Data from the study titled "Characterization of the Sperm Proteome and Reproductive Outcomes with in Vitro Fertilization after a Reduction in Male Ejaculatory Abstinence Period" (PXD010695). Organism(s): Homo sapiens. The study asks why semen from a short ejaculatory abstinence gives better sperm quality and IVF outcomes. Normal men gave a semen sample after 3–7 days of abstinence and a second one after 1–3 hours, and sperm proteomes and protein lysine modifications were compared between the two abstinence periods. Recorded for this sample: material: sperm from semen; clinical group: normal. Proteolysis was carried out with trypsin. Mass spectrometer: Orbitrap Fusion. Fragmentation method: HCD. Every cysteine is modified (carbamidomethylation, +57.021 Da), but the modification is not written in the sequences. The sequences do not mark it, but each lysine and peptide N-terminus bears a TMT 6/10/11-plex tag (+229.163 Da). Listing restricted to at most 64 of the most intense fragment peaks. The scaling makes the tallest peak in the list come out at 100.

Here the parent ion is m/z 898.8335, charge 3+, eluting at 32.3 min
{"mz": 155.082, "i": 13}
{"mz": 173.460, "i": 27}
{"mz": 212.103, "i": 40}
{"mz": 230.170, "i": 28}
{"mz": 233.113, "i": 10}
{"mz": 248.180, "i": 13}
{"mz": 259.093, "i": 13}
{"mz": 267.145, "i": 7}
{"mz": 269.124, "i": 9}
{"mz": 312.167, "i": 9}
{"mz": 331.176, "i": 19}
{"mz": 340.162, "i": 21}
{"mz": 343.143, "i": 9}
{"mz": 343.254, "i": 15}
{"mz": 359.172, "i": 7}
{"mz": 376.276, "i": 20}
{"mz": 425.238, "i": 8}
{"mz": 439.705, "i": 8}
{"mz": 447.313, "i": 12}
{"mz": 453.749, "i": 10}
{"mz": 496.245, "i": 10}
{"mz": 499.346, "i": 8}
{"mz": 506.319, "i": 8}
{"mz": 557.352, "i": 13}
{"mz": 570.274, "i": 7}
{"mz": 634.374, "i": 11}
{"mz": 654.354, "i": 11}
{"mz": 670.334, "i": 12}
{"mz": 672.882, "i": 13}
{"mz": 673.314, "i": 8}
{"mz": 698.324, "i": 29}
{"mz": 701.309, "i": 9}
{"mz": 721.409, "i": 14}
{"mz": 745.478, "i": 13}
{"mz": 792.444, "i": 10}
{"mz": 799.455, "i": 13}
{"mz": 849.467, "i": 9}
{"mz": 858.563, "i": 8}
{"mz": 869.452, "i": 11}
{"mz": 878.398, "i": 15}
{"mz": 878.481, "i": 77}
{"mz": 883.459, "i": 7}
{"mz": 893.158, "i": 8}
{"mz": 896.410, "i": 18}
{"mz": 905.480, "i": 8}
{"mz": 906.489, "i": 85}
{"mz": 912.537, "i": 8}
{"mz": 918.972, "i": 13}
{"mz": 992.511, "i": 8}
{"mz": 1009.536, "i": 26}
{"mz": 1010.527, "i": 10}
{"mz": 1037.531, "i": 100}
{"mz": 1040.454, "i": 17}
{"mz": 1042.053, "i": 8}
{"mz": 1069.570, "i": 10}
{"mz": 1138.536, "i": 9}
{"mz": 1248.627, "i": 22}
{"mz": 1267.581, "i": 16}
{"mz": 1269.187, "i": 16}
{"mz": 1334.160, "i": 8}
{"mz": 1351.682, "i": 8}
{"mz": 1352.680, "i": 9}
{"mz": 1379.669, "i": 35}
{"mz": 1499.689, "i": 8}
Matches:
1. IVDWKEDCNFALGQLAK - good
Mods: only the fixed ones
Formula: C114[13C]12H199N26[15N]3O33S
Calculated mass: 2693.4819 Da
Error: -1.2 ppm
Matched intensity: 15%
Bonds covered: 8 of 16
Residues whose order the peaks leave open: V2-D3, W4-D7, C8-F10, G13-L15
Marked peaks: 230.170 cleaved tag, 343.254 b1, 376.276 y1, 447.313 y2, 557.352 b3, 672.882 b7(2+), 745.478 y5, 858.563 y6, 883.459 b10(2+), 893.158 prec-17(3+), 918.972 b11(2+), 1069.570 y14(2+)